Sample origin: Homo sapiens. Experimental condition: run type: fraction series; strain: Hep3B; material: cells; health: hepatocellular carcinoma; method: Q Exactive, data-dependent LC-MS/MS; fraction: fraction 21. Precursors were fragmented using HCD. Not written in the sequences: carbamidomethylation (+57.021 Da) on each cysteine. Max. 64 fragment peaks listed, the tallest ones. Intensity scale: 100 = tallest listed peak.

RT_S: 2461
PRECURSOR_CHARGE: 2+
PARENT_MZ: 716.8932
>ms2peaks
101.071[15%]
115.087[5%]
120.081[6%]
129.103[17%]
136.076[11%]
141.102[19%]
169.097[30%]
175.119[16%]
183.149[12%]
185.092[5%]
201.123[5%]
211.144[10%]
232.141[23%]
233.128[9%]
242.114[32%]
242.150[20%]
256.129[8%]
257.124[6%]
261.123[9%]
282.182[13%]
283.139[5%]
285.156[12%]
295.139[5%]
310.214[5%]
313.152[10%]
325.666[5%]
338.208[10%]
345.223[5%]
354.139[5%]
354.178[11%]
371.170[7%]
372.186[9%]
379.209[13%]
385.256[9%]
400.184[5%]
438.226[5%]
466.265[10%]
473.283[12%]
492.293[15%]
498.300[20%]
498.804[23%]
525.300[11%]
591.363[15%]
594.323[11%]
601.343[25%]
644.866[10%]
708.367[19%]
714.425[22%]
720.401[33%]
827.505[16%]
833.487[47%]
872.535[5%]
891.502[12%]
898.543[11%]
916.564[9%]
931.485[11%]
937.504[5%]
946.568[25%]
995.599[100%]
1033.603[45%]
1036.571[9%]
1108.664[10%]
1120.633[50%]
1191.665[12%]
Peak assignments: 120.081 [imm(F)], 175.119 [y1], 232.141 [y2], 242.114 [b3], 256.129 [PAS internal], 285.156 [a4], 295.139 [b4-H2O], 313.152 [b4], 372.186 [a5], 379.209 [y3], 400.184 [b5], 492.293 [y4], 591.363 [y5], 644.866 [y12(2+)], 720.401 [y6], 833.487 [y7], 946.568 [y8], 1033.603 [y9], 1036.571 [b11-H2O], 1120.633 [y10], 1191.665 [y11]
ID: SGPASSLIEVLFGR
Confidence in the match: near certain
Modified residues: none | Chemical formula: C64H105N17O20 | Precursor error: -0.2 ppm | Matched intensity: 41% | Bonds covered: 12 of 13 | Organism: Homo sapiens | Measured neutral mass: 1431.772 Da